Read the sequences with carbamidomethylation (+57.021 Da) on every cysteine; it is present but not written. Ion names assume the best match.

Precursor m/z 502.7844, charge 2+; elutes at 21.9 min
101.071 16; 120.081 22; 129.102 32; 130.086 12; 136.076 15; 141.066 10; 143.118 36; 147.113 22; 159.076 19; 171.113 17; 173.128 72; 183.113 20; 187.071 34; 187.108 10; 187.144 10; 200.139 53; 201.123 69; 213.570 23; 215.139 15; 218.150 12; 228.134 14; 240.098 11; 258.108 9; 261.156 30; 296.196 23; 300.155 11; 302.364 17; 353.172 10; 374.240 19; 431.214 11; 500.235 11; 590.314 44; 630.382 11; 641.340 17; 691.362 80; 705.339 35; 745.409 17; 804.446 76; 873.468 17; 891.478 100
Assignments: 147.113 (y1 +K) | 261.156 (y2 +N) | 374.240 (y3 +I) | 590.314 (y5 +SE) | 691.362 (y6 +T) | 804.446 (y7 +L) | 891.478 (y8 +S) | 201.123 (b2 +IS) | 129.102 (y1-H2O) | 130.086 (y1-NH3) | 873.468 (y8-H2O) | 183.113 (b2-H2O) | 296.196 (b3-H2O) | 173.128 (a2) | 187.144 (internal LT-CO) | 200.139 (internal IN-CO) | 215.139 (internal LT) | 228.134 (internal IN) | 431.214 (internal LTSE)
Ranking:
  ISLTSEINK - almost certain
Mods: none
Theoretical neutral mass: 1003.5550 Da
Precursor mass error: -0.7 ppm
Explained intensity: 66%
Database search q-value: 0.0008
Observed mass: 1003.554 Da

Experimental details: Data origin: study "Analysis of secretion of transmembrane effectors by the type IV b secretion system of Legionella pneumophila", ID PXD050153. This one is from Legionella pneumophila. The peptides result from digestion with trypsin. The instrument was Q Exactive, and the fragmentation method was HCD.